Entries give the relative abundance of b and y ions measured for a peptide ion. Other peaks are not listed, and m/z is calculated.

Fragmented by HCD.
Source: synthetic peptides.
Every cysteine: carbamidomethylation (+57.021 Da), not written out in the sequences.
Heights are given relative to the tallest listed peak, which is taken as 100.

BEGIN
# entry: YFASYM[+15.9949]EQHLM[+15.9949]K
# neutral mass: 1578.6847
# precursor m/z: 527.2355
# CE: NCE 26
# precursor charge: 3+
mass,abundance,assignment
147.113,5,y1
294.148,8,y2
311.139,25,b2
382.176,3,b3
407.232,5,y3
474.717,6,y7(2+)
544.291,6,y4
556.249,16,y8(2+)
599.765,30,y9(2+)
635.284,100,y10(2+)
672.350,3,y5
708.818,25,y11(2+)
801.392,5,y6
948.428,4,y7
1111.491,1,y8
1198.523,1,y9
END

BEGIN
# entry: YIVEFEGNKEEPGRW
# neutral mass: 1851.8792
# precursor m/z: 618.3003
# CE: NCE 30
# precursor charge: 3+
mass,abundance,assignment
258.140,1,y4(2+)
277.155,34,b2
376.223,2,b3
418.220,1,y3
451.230,2,y7(2+)
508.251,1,y8(2+)
515.273,32,y4
536.762,7,y9(2+)
601.283,8,y10(2+)
644.315,10,y5
674.818,34,y11(2+)
739.339,29,y12(2+)
773.358,12,y6
781.377,3,b6
788.873,100,y13(2+)
845.415,9,y14(2+)
901.453,4,y7
1015.496,2,y8
1072.517,7,y9
1201.560,3,y10
1348.628,3,y11
END

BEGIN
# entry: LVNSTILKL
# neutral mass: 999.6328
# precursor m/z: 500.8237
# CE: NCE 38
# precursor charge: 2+
mass,abundance,assignment
132.102,7,y1
213.160,60,b2
260.197,100,y2
327.203,14,b3
373.281,53,y3
414.235,2,b4
486.365,14,y4
515.282,6,b5
587.413,9,y5
628.366,2,b6
674.445,12,y6
788.488,40,y7
869.545,1,b8
887.556,10,y8
END

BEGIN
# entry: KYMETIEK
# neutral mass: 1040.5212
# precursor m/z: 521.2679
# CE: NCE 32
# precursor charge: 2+
mass,abundance,assignment
147.113,26,y1
276.155,19,y2
389.239,14,y3
457.220,6,y7(2+)
490.287,20,y4
619.330,14,y5
653.296,9,b5
750.370,71,y6
766.380,8,b6
895.423,14,b7
913.434,100,y7
END